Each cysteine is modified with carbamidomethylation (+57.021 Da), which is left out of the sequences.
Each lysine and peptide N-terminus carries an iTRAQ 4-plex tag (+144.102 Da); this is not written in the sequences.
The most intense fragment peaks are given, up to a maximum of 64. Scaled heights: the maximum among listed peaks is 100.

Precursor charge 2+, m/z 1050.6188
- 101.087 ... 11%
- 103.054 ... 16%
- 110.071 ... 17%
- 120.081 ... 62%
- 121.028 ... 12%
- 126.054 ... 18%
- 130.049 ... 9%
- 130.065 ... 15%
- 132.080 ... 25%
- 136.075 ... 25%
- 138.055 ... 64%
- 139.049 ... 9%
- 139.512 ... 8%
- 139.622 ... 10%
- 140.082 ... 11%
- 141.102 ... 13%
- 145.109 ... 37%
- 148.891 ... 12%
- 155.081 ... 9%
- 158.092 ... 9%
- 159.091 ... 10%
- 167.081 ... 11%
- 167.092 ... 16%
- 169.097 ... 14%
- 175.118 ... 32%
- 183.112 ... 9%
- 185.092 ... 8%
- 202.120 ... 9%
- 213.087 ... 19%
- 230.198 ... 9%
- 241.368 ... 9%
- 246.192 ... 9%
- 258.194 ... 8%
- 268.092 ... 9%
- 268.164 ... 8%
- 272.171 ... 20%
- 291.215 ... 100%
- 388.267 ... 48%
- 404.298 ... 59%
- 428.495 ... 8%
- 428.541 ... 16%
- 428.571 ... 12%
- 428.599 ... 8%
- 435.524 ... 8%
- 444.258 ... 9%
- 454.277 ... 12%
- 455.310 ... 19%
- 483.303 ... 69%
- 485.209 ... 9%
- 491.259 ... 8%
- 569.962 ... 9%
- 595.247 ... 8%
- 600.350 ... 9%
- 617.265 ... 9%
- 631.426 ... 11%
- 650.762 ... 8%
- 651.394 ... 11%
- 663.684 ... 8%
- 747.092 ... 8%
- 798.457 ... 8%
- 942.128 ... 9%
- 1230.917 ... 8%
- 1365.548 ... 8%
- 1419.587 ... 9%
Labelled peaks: y1 = 291.215, y2 = 404.298, y4 = 631.426, b1 = 258.194, b4 = 483.303, b6 = 651.394, b7 = 798.457, a1 = 230.198, a4 = 455.310, immonium F = 120.081, whole tag = 145.109
First choice: IGPAPAFTGDTIALNIIK, fairly confident
Formula: C92[13C]6H162N22[15N]2O26
Calculated mass: 2099.2234 Da
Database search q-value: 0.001
From protein: Fibulin-2 (FBLN2, P98095)
Taxon: Homo sapiens

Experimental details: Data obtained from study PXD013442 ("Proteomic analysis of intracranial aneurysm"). The material is from Homo sapiens. Experimental condition: material: brain vessel tissue; groups in itraq mix: control and three intracranial aneurysm subgroups (pooled). Enzyme used for proteolysis: trypsin. Precursors were fragmented using HCD; instrument: LTQ Orbitrap.